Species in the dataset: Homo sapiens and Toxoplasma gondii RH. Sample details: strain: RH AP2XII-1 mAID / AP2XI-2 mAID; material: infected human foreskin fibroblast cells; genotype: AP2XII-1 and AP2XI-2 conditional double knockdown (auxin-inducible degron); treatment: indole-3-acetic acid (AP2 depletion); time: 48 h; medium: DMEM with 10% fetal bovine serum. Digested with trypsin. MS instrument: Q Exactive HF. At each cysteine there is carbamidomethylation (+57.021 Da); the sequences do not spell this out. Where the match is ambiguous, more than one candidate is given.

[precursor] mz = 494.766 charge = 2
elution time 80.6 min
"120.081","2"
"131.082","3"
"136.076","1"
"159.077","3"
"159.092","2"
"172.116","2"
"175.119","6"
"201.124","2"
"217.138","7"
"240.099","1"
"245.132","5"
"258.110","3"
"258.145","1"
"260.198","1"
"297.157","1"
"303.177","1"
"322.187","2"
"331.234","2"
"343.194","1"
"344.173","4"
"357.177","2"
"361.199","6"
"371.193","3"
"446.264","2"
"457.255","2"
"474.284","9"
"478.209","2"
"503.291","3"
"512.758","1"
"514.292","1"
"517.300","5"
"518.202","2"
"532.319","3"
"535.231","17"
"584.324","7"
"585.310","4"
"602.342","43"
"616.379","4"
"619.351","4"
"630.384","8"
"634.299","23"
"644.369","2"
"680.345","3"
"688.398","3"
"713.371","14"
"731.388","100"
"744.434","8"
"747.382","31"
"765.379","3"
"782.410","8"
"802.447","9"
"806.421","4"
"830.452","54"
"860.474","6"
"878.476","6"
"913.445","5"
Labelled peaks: {"731.388": "y5", "830.452": "y6", "602.342": "y4", "713.371": "y5-H2O", "474.284": "y3", "361.199": "y2", "175.119": "y1", "585.310": "y4-NH3", "344.173": "y2-NH3", "131.082": "a2", "159.077": "b2", "371.193": "int(EQL)", "258.110": "int(EQ)", "357.177": "int(VEQ)", "457.255": "y3-NH3", "159.092": "Imm-W", "240.099": "int(EQ-H2O)", "258.145": "b3"}
Call: SAVEQLWR
Probability: 0.99
Alternatives: none found
PTMs: none
Chemical formula: C44H69N13O13
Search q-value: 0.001
From protein: glycine--tRNA ligase (BN1205_077460, B9QBW5)
Location: 174-181
Order taken from the database: S1-A2